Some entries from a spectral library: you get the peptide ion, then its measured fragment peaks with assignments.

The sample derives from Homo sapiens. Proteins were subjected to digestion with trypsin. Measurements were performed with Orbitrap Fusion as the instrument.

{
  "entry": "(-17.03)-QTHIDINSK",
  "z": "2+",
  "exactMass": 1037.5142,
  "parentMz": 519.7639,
  "mz": [110.0711, 128.0706, 129.1021, 130.0861, 136.0756, 147.1125, 148.9106, 149.0448, 167.0554, 173.4960, 173.5050, 175.1197, 181.0952, 199.1079, 201.1250, 216.1347, 223.1557, 234.1455, 239.0953, 244.1633, 251.1514, 260.1988, 261.1235, 262.1545, 299.0630, 306.1201, 322.1523, 331.1635, 332.1363, 344.9777, 348.1884, 350.1479, 359.0299, 413.7280, 415.0389, 435.2389, 447.7370, 461.2784, 463.2328, 480.4310, 480.5087, 488.7494, 489.2596, 491.2606, 502.2504, 510.7629, 559.2744, 576.3041, 578.2628, 663.3561, 673.3690, 689.3898, 691.3477, 724.9501, 805.3920],
  "h": [21, 2, 31, 13, 9, 21, 2, 10, 26, 17, 5, 7, 3, 3, 5, 7, 4, 26, 7, 4, 3, 7, 5, 5, 100, 7, 15, 6, 8, 20, 13, 60, 15, 17, 23, 21, 4, 11, 15, 4, 4, 5, 5, 5, 7, 10, 6, 33, 48, 7, 3, 28, 18, 4, 12],
  "ann": ["immonium H", "", "y1-H2O", "y1-NH3", "", "y1", "", "", "", "", "", "", "", "", "", "y2-H2O", "internal HI-CO", "y2", "", "", "internal HI", "", "", "", "", "", "a3", "y3-NH3", "b3-H2O", "", "y3", "b3", "", "y7 2+", "", "a4", "", "y4", "b4", "", "", "", "", "", "", "parent-H2O 2+", "y5-NH3", "y5", "b5", "a6", "", "y6", "b6", "", "b7"]
}
How sure: 0.99